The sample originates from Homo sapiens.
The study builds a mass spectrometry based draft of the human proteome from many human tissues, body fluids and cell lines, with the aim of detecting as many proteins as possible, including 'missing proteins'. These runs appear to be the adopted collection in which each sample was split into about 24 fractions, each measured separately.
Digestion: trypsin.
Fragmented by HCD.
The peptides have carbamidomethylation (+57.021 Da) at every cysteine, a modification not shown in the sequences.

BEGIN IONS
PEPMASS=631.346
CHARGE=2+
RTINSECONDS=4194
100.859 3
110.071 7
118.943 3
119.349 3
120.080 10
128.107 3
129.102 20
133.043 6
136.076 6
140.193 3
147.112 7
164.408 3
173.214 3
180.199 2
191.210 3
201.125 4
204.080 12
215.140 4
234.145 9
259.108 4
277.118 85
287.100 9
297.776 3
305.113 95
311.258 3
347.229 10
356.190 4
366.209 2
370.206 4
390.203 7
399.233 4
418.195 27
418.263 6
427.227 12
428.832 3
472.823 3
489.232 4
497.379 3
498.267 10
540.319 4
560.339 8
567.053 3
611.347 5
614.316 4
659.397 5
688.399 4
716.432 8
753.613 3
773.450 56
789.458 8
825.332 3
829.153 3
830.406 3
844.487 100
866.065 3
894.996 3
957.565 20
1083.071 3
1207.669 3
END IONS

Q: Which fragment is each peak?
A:
ion	m/z
y1	147.11
y2	234.15
y3	347.23
y4	418.26
y6	560.34
y7	659.40
y8	716.43
y9	773.45
y10	844.49
y11	957.57
b2	305.11
b3	418.20
b4	489.23
y1-18	129.10
b2-18	287.10
a2	277.12
a3	390.20
internal IS	201.13
F immonium	120.08

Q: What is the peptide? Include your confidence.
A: (+42.01)-DFLAGGVAAAISK, 0.99

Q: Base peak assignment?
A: The ion observed at m/z 844.487 is y10. It represents the last 10 residues (AGGVAAAISK), charge 1+.

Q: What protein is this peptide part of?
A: ADP/ATP translocase 2 (SLC25A5, P05141), residues 11 to 23.

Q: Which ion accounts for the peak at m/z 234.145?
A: At m/z 234.145: y2, corresponding to the last 2 residues (SK), charge 1+.

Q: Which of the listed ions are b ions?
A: b2, b3 and b4.